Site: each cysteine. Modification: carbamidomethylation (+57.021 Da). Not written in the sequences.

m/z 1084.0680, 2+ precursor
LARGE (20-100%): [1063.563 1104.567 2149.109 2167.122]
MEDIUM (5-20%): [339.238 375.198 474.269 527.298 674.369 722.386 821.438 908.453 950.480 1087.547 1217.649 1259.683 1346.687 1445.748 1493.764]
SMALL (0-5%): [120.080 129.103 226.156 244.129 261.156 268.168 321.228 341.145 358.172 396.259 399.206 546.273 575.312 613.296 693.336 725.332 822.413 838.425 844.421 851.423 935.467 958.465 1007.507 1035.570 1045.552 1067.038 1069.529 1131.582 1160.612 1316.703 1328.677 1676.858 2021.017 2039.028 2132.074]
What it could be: {"KPIGMFFELPVGEFTVNNK": 0.99}
Molecular formula: C102H155N23O27S | Calculated monoisotopic mass: 2166.1183 Da | Backbone bonds with an ion: 18 of 18 | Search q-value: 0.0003 | Protein match: Dimeric phloem specific lectin PP2 (E5676_scaffold302G00020, A0A5D3CK31) | Location: 168-186 | Species: Cucumis melo | Order taken from the database: none
Marked peaks: imm(F) at 120.080, y1-H2O+ at 129.103, b2+ at 226.156, y2-NH3+ at 244.129, y2+ at 261.156, b3-H2O+ at 321.228, b3+ at 339.238, y3-NH3+ at 358.172, y3+ at 375.198, b4+ at 396.259, int. PIGM at 399.206, y4+ at 474.269, b5+ at 527.298, int. PIGMF at 546.273, y5+ at 575.312, b6+ at 674.369, y6+ at 722.386, b7+ at 821.438, b15-H2O++ at 838.425, y7+ at 851.423, y8+ at 908.453, b8+ at 950.480, y9+ at 1007.507, a9+ at 1035.570, b9-H2O+ at 1045.552, b9+ at 1063.563, y10-NH3+ at 1087.547, y10+ at 1104.567, b10+ at 1160.612, y11+ at 1217.649, b11+ at 1259.683, b12+ at 1316.703, y12-H2O+ at 1328.677, y12+ at 1346.687, b13+ at 1445.748, y13+ at 1493.764, b18+ at 2021.017, y18+ at 2039.028, precursor+ at 2167.122

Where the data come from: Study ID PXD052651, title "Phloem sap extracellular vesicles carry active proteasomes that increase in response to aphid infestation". This one is from Cucumis melo var. momordica. Sample conditions: material: phloem sap extracellular vesicles. enzyme=trypsin. Data were collected on TripleTOF 5600.